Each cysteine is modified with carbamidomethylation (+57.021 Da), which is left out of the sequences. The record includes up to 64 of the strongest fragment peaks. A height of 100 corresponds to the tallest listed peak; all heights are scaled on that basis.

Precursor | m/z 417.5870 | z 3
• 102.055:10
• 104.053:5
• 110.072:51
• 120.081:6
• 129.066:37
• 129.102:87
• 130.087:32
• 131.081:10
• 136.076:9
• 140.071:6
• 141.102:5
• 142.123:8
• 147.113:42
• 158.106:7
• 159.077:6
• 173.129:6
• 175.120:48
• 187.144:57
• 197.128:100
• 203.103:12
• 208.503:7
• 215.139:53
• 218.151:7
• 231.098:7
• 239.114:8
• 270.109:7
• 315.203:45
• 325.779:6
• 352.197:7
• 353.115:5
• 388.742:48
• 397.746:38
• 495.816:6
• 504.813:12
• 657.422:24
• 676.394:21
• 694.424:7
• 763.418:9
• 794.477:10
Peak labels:
147.113  y1 +K
218.151  y2 +A
315.203  y3 +P
158.106  y3(2+)
657.422  y6 +TKL
794.477  y7 +H
397.746  y7(2+)
504.813  y9(2+) +TI
129.102  y1-18
130.087  y1-17
388.742  y7-18(2+)
495.816  y9-18(2+)
102.055  a1
215.139  a2
239.114  internal-HT
352.197  internal-TIH
110.072  imm H
Top hit: EITIHTKLPAK
Posterior probability: 99%
Modifications: none; Error: -0.2 ppm; Intensity explained: 56%; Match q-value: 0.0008; Protein match: Podocalyxin (PODXL, O00592); Residues: 412-422; Species: Homo sapiens; Measured neutral mass: 1249.739 Da; Residues whose order the peaks leave open: E1-I2, T3-I4, T6-L8

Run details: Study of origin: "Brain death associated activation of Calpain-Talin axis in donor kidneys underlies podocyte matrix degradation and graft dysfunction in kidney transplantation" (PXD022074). Taxonomy: Homo sapiens. Conditions of this sample: run type: fraction series; material: kidney cortex biopsy, pooled; fraction: gel slice 06. Proteins were subjected to digestion with trypsin. Source instrument: Q Exactive HF.